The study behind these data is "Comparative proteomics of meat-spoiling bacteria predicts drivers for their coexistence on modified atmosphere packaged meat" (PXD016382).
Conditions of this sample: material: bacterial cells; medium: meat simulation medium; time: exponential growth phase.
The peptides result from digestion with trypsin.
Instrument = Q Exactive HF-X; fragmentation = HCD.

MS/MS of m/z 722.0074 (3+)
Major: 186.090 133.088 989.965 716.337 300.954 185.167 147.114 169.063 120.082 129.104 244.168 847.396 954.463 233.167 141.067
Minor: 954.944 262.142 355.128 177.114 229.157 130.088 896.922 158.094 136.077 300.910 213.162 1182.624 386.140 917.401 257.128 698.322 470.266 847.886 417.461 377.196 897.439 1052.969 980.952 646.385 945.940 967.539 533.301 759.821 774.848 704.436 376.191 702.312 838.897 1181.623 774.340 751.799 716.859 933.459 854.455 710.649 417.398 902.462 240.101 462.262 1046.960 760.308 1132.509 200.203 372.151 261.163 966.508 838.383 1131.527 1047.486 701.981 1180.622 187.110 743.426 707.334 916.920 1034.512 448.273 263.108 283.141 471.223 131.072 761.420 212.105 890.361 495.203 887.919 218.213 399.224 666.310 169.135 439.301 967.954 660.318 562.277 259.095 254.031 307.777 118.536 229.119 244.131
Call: ANADVFDFVLTGDDIASLDK with a calcium ion in place of two protons (+37.947 Da) (unlocalised), 0.90
Protein: Aldo/keto reductase (C122C_1713, A0A9Q3SY42)
Position in protein: 251-270
Organism: Leuconostoc gasicomitatum
Observed mass: 2163.000 Da
Annotated peaks:
| m/z | ion |
|---|---|
| 120.082 | imm F |
| 129.104 | y1-H2O |
| 130.088 | y1-NH3 |
| 147.114 | y1 |
| 158.094 | a2 |
| 169.063 | b2-NH3 |
| 186.090 | b2 |
| 240.101 | b3-NH3 |
| 244.131 | y2-H2O |
| 257.128 | b3 |
| 262.142 | y2 |
| 355.128 | b4-NH3 |
| 372.151 | b4 |
| 462.262 | y4 |
| 471.223 | b5 |
| 533.301 | y5 |
| 646.385 | y6 |
| 698.322 | y19^3+ |
| 716.337 | prec-NH3^3+ |
| 761.420 | y7 |
| 838.383 | y15-H2O^2+ |
| 847.396 | y15^2+ |
| 887.919 | y16-H2O^2+ |
| 896.922 | y16^2+ |
| 933.459 | y9 |
| 945.940 | y17-NH3^2+ |
| 980.952 | y18-H2O^2+ |
| 989.965 | y18^2+ |
| 1034.512 | y10 |